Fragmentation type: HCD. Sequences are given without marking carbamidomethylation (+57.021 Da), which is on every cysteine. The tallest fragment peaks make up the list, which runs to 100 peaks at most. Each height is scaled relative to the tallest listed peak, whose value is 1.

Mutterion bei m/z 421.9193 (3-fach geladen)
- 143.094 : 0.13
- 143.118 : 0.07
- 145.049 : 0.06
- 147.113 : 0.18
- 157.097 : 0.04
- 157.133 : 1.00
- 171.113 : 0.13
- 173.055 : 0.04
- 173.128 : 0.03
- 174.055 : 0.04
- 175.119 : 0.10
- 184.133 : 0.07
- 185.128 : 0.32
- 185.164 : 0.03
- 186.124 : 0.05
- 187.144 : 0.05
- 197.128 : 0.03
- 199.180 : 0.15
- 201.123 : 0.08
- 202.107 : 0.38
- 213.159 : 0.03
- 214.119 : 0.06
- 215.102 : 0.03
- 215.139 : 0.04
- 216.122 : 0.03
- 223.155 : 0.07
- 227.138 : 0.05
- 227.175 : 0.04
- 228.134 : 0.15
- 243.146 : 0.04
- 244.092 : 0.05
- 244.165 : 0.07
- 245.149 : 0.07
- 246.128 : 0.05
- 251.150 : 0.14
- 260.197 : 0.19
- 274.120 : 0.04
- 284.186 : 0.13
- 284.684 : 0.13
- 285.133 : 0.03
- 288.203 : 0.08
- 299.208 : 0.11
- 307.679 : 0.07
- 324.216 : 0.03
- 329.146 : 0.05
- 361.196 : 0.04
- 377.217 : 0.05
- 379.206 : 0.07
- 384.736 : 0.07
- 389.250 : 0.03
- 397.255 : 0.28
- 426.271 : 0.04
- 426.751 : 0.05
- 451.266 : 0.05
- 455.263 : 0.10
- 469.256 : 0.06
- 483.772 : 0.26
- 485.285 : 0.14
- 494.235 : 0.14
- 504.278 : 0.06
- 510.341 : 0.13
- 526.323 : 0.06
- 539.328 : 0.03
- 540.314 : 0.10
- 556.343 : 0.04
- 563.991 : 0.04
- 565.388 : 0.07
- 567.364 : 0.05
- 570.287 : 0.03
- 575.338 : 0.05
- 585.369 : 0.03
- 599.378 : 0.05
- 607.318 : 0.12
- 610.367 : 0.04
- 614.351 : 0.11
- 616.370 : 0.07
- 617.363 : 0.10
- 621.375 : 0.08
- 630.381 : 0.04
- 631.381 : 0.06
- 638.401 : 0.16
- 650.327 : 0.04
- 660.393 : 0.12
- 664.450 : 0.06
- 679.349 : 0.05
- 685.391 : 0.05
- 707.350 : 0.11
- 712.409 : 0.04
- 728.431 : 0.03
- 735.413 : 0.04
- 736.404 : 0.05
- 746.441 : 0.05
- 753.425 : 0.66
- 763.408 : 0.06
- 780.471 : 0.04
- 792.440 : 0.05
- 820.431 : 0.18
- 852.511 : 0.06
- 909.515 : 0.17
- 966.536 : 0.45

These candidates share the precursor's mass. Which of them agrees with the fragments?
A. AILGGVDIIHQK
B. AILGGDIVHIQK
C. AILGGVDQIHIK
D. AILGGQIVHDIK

C, i.e. AILGGVDQIHIK.

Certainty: very strong, 99%
Annotation: 157.133 -> a2+, 753.425 -> y6+, 966.536 -> y9+, 185.128 -> b2+, 397.255 -> y3+, 483.772 -> y9++, 260.197 -> y2+, 147.113 -> y1+, 909.515 -> y8+, 638.401 -> y5+, 228.134 -> internal LGG, 199.180 -> internal IL-CO, 251.150 -> internal IH, 494.235 -> internal DQIH, 510.341 -> y4+, 171.113 -> internal LG, 455.263 -> y8++, 540.314 -> y10++, 621.375 -> y5-NH3+, 223.155 -> internal IH-CO, 143.118 -> internal LG-CO, 379.206 -> internal QIH, 214.119 -> internal GGV, 244.092 -> internal DQ, 377.217 -> y6++, 426.751 -> y7++, 736.404 -> b8-H2O+, 329.146 -> internal GGVD, 735.413 -> y6-H2O+, 157.097 -> internal GV, 227.175 -> internal IL, 215.102 -> internal VD